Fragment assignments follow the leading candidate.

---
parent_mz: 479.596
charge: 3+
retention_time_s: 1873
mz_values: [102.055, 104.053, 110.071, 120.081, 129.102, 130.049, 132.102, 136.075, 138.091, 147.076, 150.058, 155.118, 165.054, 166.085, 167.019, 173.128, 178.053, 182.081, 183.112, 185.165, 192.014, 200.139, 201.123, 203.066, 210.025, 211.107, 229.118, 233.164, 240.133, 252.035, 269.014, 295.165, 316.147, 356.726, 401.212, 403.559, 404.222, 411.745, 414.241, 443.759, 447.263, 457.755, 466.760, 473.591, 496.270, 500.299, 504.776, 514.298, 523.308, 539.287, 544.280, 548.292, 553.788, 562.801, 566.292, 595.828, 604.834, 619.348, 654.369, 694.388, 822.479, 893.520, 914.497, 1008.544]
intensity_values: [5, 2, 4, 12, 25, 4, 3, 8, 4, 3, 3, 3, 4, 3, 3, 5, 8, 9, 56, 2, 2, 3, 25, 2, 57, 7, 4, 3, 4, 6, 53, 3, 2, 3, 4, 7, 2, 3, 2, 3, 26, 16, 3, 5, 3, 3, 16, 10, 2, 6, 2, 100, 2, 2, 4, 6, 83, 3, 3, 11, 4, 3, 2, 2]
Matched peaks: 182.081 y1 +Y | 295.165 y2 +I | 566.292 y4 +RD | 694.388 y5 +K | 822.479 y6 +K | 411.745 y6 2+ | 893.520 y7 +A | 447.263 y7 2+ | 1008.544 y8 +D | 504.776 y8 2+ | 548.292 y9 2+ +S | 604.834 y10 2+ +L | 403.559 y10 3+ | 654.369 y11 2+ +V | 229.118 b2 +EV | 514.298 b9 2+ | 539.287 y9-H2O 2+ | 595.828 y10-H2O 2+ | 211.107 b2-H2O | 562.801 b10-H2O 2+ | 619.348 b11-H2O 2+ | 102.055 a1 | 201.123 a2 | 473.591 precursor-H2O 3+ | 200.139 int AK | 203.066 int SD | 316.147 int LSD | 136.075 immonium Y
Likeliest peptide: EVLSDAKKRDIY, high, 99%
Mods: none | Elemental formula: C63H105N17O21 | Calculated monoisotopic mass: 1435.7671 Da | Intensity explained: 54% | Bonds covered: 11 of 11

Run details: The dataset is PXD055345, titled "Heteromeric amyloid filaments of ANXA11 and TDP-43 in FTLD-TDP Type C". Species sampled: Homo sapiens. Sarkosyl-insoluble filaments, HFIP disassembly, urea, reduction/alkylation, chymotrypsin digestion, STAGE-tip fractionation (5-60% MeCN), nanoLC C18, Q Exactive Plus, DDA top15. Conditions of this sample: material: prefrontal cortex, sarkosyl-insoluble filament extract; clinical group: FTLD-TDP type C; extract: sarkosyl-insoluble, chymotrypsin digest; fraction: 1. Digestion: chymotrypsin. Instrument = Q Exactive Plus; fragmentation = HCD.